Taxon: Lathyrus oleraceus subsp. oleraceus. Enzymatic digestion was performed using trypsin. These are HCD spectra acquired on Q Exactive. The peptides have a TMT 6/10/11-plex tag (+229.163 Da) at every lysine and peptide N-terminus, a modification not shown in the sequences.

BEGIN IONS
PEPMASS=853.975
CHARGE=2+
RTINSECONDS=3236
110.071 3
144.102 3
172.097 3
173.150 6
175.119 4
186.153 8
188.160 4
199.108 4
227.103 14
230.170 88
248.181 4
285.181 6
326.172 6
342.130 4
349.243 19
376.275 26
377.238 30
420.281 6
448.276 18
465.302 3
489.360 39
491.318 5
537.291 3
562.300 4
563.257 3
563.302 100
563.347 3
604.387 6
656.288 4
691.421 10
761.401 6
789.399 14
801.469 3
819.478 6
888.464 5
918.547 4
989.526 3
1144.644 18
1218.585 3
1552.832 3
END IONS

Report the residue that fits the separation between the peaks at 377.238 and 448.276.
The gap amounts to 71.038; the matching residue is alanine (A) at residue mass 71.037.

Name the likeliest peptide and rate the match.
FADPEVQSDLK
Assignment confidence: 99%
Other possibilities: n/a

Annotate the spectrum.
199.11 (internal PE-CO) | 227.10 (internal PE) | 230.17 (tag ion) | 326.17 (internal PEV) | 342.13 (internal DPE) | 349.24 (a1) | 376.28 (y1) | 377.24 (b1) | 420.28 (a2) | 448.28 (b2) | 489.36 (y2) | 563.30 (b3) | 604.39 (y3) | 656.29 (internal PEVQSD) | 691.42 (y4) | 761.40 (a5) | 789.40 (b5) | 801.47 (y5-H2O) | 819.48 (y5) | 888.46 (b6) | 918.55 (y6) | 1144.64 (y8) | 1218.59 (b9)

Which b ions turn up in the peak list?
b1, b2, b3, b5, b6 and b9.